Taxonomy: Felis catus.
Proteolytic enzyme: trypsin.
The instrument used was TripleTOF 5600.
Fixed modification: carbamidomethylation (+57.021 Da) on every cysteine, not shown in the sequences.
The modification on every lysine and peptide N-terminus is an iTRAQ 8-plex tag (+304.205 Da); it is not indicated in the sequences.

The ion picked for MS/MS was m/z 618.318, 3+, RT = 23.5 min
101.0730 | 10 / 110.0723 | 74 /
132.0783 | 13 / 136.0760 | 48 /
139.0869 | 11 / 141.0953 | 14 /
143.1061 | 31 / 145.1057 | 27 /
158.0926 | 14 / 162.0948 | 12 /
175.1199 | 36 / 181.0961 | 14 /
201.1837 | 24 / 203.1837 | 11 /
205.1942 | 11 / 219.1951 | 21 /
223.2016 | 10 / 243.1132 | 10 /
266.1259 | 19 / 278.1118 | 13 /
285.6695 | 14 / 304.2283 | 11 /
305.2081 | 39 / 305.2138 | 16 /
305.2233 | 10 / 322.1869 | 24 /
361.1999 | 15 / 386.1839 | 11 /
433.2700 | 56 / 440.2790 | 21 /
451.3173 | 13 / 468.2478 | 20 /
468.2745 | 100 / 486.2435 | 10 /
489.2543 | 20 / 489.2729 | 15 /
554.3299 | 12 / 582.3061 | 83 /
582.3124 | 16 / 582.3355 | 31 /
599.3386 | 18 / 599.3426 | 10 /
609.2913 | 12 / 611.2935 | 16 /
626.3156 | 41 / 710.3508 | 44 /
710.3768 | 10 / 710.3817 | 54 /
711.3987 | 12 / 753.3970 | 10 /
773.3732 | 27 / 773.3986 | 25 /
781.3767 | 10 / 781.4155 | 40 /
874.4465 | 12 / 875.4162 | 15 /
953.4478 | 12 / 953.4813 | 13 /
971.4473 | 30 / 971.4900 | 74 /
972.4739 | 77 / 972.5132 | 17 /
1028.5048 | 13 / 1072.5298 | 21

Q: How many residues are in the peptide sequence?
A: Length: 12 residues.

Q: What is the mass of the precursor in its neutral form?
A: M = (m/z − 1.00728) × 3 = 1851.932 Da.

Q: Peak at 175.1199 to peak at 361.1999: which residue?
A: Delta = 186.0800; match: tryptophan (W) (residue mass 186.0793).

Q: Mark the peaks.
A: y1 at 175.1199; y2 at 361.1999; y3 at 489.2543; y4 at 626.3156; y5 at 773.3732; y6 at 874.4465; y7 at 971.4900; y7²⁺ at 486.2435; y8 at 1072.5298; b1 at 468.2745; b2 at 582.3124; b3 at 710.3768; b4 at 781.4155; y1-NH3 at 158.0926; y4-NH3 at 609.2913; y7-H2O at 953.4813; a1 at 440.2790; a2 at 554.3299; internal TFH at 386.1839; internal PTFHQ at 611.2935; imm H at 110.0723; imm Y at 136.0760; intact tag at 305.2138

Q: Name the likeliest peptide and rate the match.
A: YNQATPTFHQWR [99%]

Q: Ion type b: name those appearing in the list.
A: b1, b2, b3 and b4.

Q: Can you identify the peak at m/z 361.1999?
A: The peak at m/z 361.1999 belongs to y2, i.e. the last 2 residues (WR), charge 1+.

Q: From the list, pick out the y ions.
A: y1, y2, y3, y4, y5, y6, y7 and y8.

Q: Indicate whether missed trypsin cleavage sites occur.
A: No missed cleavages.